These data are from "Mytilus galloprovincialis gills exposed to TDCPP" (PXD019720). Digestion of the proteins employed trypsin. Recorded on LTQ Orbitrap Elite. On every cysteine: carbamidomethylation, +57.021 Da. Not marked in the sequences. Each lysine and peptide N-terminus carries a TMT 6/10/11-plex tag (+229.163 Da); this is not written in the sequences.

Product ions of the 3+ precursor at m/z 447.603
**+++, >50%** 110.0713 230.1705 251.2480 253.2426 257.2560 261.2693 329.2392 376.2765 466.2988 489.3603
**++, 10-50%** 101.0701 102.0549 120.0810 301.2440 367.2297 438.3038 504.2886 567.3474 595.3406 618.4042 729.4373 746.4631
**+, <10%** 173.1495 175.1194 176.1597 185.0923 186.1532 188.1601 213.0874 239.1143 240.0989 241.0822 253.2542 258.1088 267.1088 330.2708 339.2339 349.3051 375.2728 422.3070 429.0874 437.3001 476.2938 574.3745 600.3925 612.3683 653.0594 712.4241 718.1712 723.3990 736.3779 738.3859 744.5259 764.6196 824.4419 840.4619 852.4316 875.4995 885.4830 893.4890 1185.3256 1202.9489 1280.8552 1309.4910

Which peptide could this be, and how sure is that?
VHEQELK
Confidence: confident
Alternative assignments: none in contention

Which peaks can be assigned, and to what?
immonium Q at 101.0701, immonium E at 102.0549, immonium H at 110.0713, whole tag at 230.1705, HE-CO internal at 239.1143, EQ-H2O internal at 240.0989, EQ internal at 258.1088, HE internal at 267.1088, a(1) at 301.2440, b(1) at 329.2392, y(1) at 376.2765, a(2) at 438.3038, b(2) at 466.2988, y(2) at 489.3603, a(3) at 567.3474, b(3) at 595.3406, y(3)-H2O at 600.3925, y(3) at 618.4042, b(4) at 723.3990, y(4)-NH3 at 729.4373, y(4) at 746.4631, y(5) at 875.4995